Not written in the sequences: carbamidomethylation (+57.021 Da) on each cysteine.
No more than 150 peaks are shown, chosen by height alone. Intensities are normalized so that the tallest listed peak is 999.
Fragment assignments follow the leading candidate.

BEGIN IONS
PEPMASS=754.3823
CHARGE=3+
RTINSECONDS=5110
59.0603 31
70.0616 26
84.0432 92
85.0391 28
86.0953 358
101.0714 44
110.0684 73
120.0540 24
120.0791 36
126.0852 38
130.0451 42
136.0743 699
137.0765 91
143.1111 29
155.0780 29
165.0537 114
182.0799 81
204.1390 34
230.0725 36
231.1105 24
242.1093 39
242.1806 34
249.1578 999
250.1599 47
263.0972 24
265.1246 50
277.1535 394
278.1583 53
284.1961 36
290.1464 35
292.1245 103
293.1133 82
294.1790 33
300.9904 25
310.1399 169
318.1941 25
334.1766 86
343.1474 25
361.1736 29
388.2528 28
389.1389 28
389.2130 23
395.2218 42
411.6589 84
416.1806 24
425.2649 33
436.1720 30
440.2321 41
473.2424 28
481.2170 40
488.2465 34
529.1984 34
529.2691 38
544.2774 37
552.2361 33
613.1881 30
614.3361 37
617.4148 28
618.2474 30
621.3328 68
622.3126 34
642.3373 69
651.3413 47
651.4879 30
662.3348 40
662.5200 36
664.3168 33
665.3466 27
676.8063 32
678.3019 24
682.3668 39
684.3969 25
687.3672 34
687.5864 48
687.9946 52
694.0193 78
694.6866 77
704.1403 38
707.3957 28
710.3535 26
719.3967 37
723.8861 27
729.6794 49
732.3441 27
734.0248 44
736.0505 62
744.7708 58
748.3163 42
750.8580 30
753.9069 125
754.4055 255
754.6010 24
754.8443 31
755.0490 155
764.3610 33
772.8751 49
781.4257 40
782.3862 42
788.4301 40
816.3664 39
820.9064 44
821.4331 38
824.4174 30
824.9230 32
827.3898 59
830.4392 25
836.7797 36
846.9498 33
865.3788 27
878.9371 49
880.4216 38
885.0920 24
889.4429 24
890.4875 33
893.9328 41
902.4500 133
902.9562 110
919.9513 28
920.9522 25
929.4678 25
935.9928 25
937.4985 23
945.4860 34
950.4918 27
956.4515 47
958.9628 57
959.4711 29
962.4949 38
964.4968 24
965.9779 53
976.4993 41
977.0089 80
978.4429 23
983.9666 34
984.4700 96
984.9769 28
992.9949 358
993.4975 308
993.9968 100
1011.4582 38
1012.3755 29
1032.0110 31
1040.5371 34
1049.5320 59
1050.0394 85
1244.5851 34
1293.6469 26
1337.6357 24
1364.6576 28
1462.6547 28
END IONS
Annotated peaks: 84.0432 [immonium Q-NH3], 86.0953 [immonium L/I], 101.0714 [immonium Q], 110.0684 [immonium H], 120.0791 [immonium F], 136.0743 [immonium Y], 137.0765 [immonium Y isotope], 182.0799 [y1], 249.1578 [a2], 250.1599 [a2 isotope], 277.1535 [b2], 278.1583 [b2 isotope], 293.1133 [y2-NH3], 310.1399 [y2], 334.1766 [b3], 621.3328 [y5], 662.3348 [y18+++], 764.3610 [b14++], 820.9064 [b15++], 919.9513 [b17++], 964.4968 [y17++], 976.4993 [b18++], 977.0089 [b18++ isotope], 984.4700 [y18-NH3++], 984.9769 [y18-NH3++ isotope], 992.9949 [y18++], 993.4975 [y18++ isotope], 993.9968 [y18++ 2nd isotope], 1032.0110 [b19-NH3++], 1040.5371 [b19++], 1049.5320 [y19++], 1050.0394 [y19++ isotope]
Leading candidate: YLGGDSFTLADLHHLPTIQY (fair)

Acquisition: The sample material stems from Morus alba. Recorded for this sample: material: suspension culture cells; extract: total protein, phenol extraction, tryptic digest. The digestion used trypsin. Run on 6550 iFunnel Q-TOF LC/MS, fragmented with CID.